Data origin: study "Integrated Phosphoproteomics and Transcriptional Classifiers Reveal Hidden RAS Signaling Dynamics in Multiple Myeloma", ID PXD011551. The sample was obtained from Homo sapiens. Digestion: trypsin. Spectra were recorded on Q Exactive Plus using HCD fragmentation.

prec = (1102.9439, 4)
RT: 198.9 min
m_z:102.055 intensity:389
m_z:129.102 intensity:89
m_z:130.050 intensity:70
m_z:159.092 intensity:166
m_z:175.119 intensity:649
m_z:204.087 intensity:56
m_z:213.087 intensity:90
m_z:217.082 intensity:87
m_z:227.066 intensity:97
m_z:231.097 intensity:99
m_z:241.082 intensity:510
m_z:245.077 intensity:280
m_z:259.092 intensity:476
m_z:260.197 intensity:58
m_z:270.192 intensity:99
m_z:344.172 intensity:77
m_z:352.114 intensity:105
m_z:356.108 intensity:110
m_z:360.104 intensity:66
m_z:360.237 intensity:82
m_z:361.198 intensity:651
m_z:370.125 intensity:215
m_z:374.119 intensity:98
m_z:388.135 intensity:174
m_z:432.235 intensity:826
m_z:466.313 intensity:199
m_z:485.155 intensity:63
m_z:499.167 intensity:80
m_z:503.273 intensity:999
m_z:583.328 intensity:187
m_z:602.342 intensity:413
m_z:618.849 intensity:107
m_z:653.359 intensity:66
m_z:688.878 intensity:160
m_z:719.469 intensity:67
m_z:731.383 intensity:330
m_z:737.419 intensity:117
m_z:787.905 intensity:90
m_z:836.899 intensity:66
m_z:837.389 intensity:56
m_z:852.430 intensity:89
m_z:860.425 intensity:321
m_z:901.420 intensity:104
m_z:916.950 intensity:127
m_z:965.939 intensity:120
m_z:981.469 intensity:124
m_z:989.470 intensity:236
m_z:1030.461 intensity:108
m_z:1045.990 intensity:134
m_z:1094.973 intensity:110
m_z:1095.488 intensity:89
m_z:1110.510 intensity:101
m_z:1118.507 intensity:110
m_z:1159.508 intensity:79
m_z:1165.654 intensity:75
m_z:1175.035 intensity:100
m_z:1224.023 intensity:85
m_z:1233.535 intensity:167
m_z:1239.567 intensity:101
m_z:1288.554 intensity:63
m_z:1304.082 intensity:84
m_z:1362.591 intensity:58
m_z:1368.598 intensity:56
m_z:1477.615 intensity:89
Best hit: RLPVPRPSFDAS(+79.97)AS(+79.97)EEEEEEEEEEDEDEEEEVAAWR [secure]
Formula: C177H264N46O82P2
Calculated monoisotopic mass: 4407.7377 Da
Error: +2.0 ppm
Share of listed intensity explained: 83%
Bond coverage: 17 of 35
Protein match: Sentrin-specific protease 3 (SENP3, Q9H4L4)
Protein positions: 62-97
Species: Homo sapiens
Marked peaks: {"503.27": "y4", "432.24": "y3", "361.20": "y2", "175.12": "y1", "241.08": "internal EE-H2O", "259.09": "internal EE", "602.34": "y5", "102.06": "imm E", "731.38": "y6", "860.43": "y7", "245.08": "internal ED", "989.47": "y8", "370.13": "internal EEE-H2O", "466.31": "b4", "583.33": "b10++", "388.14": "internal EEE", "1233.54": "y10", "159.09": "imm W", "688.88": "b13-H3PO4++", "965.94": "b17-H3PO4++", "356.11": "internal EED-H2O", "1094.97": "b19-H3PO4++", "1118.51": "y9", "1030.46": "b18-H3PO4++", "618.85": "b11++", "901.42": "b16-H3PO4++", "231.10": "internal EE-CO", "270.19": "b2", "374.12": "internal EED", "227.07": "internal ED-H2O", "1477.62": "y12", "217.08": "internal ED-CO", "1224.02": "b21-H3PO4++", "360.24": "b6++", "1159.51": "b20-H3PO4++", "344.17": "y2-NH3", "1165.65": "b10", "719.47": "b6", "653.36": "b12-H3PO4++", "360.10": "internal DED", "836.90": "b15-H3PO4++", "1288.55": "b22-H3PO4++", "1362.59": "y11"}